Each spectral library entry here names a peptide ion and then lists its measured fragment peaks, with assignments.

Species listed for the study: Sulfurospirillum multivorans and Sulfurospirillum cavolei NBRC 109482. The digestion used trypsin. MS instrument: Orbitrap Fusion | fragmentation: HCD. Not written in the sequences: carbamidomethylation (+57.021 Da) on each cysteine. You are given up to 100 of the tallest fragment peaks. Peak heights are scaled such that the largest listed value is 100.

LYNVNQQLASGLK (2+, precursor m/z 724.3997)
110.071|17%; 120.081|20%; 129.102|55% = y1-H2O+; 130.086|20% = y1-NH3+; 136.076|88% = immonium Y
141.102|9%; 143.118|18%; 147.113|48% = y1+; 159.092|7%; 169.097|13%
171.149|7%; 173.128|5%; 173.450|13%; 173.455|21%; 175.119|16%
183.149|7%; 186.087|7%; 186.124|28%; 187.144|10%; 196.144|9%
197.128|22%; 201.123|11%; 202.082|60%; 211.144|5%; 214.119|15%
214.155|28%; 215.139|7%; 224.139|9%; 225.123|10%; 226.118|9%
228.134|6%; 242.150|14%; 244.129|8%; 246.181|13%; 249.160|79% = a2+
256.129|6%; 260.197|9% = y2+; 261.155|20%; 273.156|6%; 277.154|49% = b2+
278.113|21%; 301.150|41%; 314.145|5%; 317.218|9% = y3+; 339.166|35%
356.192|8%; 391.197|56% = b3+; 400.219|6% = int. QLAS; 404.250|27% = y4+; 406.187|9%
408.224|17%; 410.203|19%; 462.271|8% = a4+; 475.287|28% = y5+; 490.266|9% = b4+
505.256|9%; 521.234|5%; 530.257|7%; 537.278|6%; 538.260|9%
571.288|10%; 588.372|23% = y6+; 600.300|6%; 604.327|5%; 614.326|6%
631.352|8%; 658.320|17%; 685.983|6%; 688.337|10%; 699.404|8% = y7-NH3+
701.325|5%; 705.372|13%; 714.849|13%; 716.431|22% = y7+; 729.357|21%
776.410|10%; 827.462|11% = y8-NH3+; 843.394|6% = b7-NH3+; 844.490|23% = y8+; 890.451|10%
892.421|28%; 929.934|6%; 941.506|11% = y9-NH3+; 947.473|37%; 958.532|100% = y9+
979.947|6%; 1003.453|9%; 1020.477|8%; 1028.475|7%; 1048.521|76%
1057.600|36% = y10+; 1075.516|6%; 1091.514|8%; 1116.618|5%; 1147.588|29%
1154.617|11% = y11-NH3+; 1171.643|56% = y11+; 1182.614|5%; 1205.559|14%; 1345.678|8%
Posterior probability: 99%